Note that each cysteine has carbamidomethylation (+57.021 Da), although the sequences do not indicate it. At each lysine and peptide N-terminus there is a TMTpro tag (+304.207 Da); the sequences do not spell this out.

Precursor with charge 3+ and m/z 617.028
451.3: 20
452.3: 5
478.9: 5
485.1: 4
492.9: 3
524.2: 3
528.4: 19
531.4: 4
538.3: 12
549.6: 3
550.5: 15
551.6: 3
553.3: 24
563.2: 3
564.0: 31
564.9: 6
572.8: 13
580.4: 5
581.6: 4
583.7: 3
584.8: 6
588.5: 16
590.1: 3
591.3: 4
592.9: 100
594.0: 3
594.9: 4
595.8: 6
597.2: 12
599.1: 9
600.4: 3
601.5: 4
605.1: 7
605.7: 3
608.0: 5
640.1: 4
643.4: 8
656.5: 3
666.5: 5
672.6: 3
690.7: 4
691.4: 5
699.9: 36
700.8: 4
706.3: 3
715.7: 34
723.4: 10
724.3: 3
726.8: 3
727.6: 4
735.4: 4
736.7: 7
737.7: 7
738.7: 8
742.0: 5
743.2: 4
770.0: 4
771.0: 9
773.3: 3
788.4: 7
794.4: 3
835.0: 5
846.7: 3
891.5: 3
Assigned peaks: 699.9 -> b_12²⁺ | 564.0 -> b_9²⁺ | 451.3 -> y_1 | 528.4 -> b_8²⁺ | 538.3 -> y_2 | 723.4 -> y_4 | 788.4 -> b_5 | 666.5 -> y_3 | 452.3 -> y_1 M+1 | 794.4 -> y_5 | 724.3 -> y_4 M+1
Proposed peptide: EVSPAPAVAGQSK
Probability: 99%
Mods: only the fixed ones | Chemical formula: C69[13C]14H139N17[15N]4O25 | Calculated mass: 1848.0602 Da | Explained intensity: 26% | Bonds covered: 6 of 12 | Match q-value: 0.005 | From protein: Signal-induced proliferation-associated 1-like protein 3 (SIPA1L3, O60292) | Protein's organism: Homo sapiens | Observed mass: 1848.062 Da

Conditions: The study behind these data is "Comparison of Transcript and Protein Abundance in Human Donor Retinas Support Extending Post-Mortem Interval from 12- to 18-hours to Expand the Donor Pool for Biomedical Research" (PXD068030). Source organism: Homo sapiens. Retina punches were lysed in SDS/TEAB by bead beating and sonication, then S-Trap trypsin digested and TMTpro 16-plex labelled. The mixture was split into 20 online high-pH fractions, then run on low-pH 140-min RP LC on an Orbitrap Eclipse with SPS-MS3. The sample: material: retina (macular punch inferior to fovea); mixed in multiplex: post-mortem interval 12 h and 18 h, 7 donors; fraction: high pH fraction 23% acetonitrile. The proteins had been digested by trypsin. Which instrument and fragmentation? Orbitrap Eclipse and CID. Expect fragment mass errors of up to 0.5 m/z.